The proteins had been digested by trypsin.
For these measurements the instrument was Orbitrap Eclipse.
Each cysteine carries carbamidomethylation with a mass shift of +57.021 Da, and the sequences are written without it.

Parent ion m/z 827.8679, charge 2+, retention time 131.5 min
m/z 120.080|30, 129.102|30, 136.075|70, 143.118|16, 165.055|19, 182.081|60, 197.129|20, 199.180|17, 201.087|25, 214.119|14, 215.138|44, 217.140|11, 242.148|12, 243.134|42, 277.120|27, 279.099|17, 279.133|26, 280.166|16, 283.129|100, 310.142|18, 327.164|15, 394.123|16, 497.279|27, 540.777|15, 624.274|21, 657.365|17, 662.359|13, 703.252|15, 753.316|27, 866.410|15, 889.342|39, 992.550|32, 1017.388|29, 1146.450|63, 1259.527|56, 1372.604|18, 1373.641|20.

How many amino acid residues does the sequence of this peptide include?
13 residues.

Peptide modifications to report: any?
No, there is none to report.

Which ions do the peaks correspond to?
182.081 [y1 +Y], 283.129 [y2 +T], 279.099 [b2 +YD], 394.123 [b3 +D], 703.252 [b6 +PPD], 889.342 [b7 +W], 1017.388 [b8 +Q], 1146.450 [b9 +E], 1259.527 [b10 +I], 1372.604 [b11 +L], 197.129 [int(LT-H2O)], 215.138 [int(LT)], 243.134 [int(EI)], 310.142 [int(DPP)], 624.274 [int(PPDWQ)], 753.316 [int(PPDWQE)], 136.075 [imm(Y)]

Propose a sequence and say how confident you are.
YDDPPDWQEILTY [confident]

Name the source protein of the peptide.
ATP-binding cassette sub-family E member 1 (ABCE1, P61221), residues 134 to 146.